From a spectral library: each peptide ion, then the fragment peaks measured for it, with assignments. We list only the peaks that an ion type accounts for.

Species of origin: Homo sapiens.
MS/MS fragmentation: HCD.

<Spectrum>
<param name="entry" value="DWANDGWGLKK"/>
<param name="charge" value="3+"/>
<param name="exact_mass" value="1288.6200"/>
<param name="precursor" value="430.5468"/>
<mass_to_charge>129.102 130.086 147.112 159.091 186.087 230.077 274.118 275.207 284.102 301.112 302.113 344.709 392.205 402.222 424.541 445.312 450.734 459.244 485.757 486.250 494.763 587.802 631.386 688.414 803.438 917.484</mass_to_charge>
<relInt>7 2 6 8 4 2 43 3 11 3 15 4 2 4 2 10 3 18 3 8 100 3 3 10 10 2</relInt>
<assignment>"y(1)-H2O" "y(1)-NH3" "y(1)" "Imm-W" "int(AN)" "int(ND)" "a(2)" "y(2)" "b(2)-H2O" "int(AND)" "b(2)" "y(6)(2+)" "y(10)(3+)" "y(7)(2+)" "precursor-H2O(3+)" "y(4)" "y(8)-NH3(2+)" "y(8)(2+)" "y(9)-H2O(2+)" "y(9)-NH3(2+)" "y(9)(2+)" "y(10)(2+)" "y(5)" "y(6)" "y(7)" "y(8)"</assignment>
</Spectrum>
Est. probability: 99%

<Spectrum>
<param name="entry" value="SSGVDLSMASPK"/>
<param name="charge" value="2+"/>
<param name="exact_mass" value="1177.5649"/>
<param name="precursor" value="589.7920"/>
<mass_to_charge>129.103 130.087 147.077 147.113 157.062 157.098 173.129 175.072 201.124 214.083 226.156 232.094 244.130 244.166 272.125 303.167 331.163 331.199 359.158 384.225 402.236 428.177 446.194 533.276 580.784 620.309 733.390 830.409 848.420 947.486 1004.510</mass_to_charge>
<relInt>27 3 18 9 9 8 10 19 6 32 3 25 2 31 9 28 5 21 6 2 11 6 3 10 6 45 31 3 100 10 38</relInt>
<assignment>"y(1)-H2O" "y(1)-NH3" "a(2)" "y(1)" "b(2)-H2O" "int(GV)" "int(LS-CO)" "b(2)" "int(LS)" "b(3)-H2O" "y(2)-H2O" "b(3)" "int(SGV)" "y(2)" "int(GVD)" "a(4)" "b(4)" "y(3)" "int(SGVD)" "y(4)-H2O" "y(4)" "b(5)-H2O" "b(5)" "y(5)" "precursor-H2O(2+)" "y(6)" "y(7)" "y(8)-H2O" "y(8)" "y(9)" "y(10)"</assignment>
</Spectrum>
Est. probability: 99%